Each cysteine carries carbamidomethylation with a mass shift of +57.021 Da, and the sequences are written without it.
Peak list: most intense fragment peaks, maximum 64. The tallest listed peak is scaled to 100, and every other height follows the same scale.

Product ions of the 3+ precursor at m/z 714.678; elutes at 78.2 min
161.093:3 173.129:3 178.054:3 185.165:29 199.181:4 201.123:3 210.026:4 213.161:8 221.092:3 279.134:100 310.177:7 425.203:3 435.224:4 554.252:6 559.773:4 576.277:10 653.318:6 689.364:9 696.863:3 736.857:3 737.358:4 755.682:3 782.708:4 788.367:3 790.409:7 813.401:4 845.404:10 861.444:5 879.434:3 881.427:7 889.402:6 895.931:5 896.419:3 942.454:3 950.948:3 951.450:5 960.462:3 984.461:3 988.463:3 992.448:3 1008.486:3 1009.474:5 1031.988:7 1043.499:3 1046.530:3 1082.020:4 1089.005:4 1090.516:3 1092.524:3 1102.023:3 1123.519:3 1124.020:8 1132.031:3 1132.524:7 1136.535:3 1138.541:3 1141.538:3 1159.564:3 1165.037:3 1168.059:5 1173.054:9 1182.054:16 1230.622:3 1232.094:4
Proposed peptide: YGLTGEGQTVQM(ox)ATLSEGQR
Match confidence: fairly confident
Alternative assignments: none close
Monoisotopic mass: 2141.0059 Da; Matched intensity: 19%; Bond coverage: 8 of 19; Protein: ABC transporter ATP-binding protein ARB1 (ARB1, P40024); Location: 502-521; Taxon: Saccharomyces cerevisiae; Observed mass: 2141.012 Da
Marked peaks:
576.277 → y5
689.364 → y6
790.409 → y7
861.444 → y8
1008.486 → y9
1136.535 → y10
221.092 → b2
435.224 → b4
559.773 → y10-H2O++
845.404 → y16-H2O++
895.931 → y17-H2O++
896.419 → y17-NH3++
788.367 → b8-H2O
889.402 → b9-H2O
988.463 → b10-H2O

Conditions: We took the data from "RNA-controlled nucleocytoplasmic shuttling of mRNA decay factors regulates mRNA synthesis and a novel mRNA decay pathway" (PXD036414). Sample source (organism): Saccharomyces cerevisiae. The study asks how nucleocytoplasmic shuttling of the yeast mRNA decay factor Xrn1, imported by the karyopherin Kap120 through two nuclear localization sequences, controls mRNA synthesis and decay. Proteomics runs profile the interactome of FLAG-tagged Xrn1 purified from yeast. Sample conditions: treatment: anti-FLAG pull-down (bait Xrn1-FLAG); extract: SDS-PAGE in-gel tryptic digest. The proteins had been digested by trypsin. Note that the data were acquired on Q Exactive with HCD fragmentation.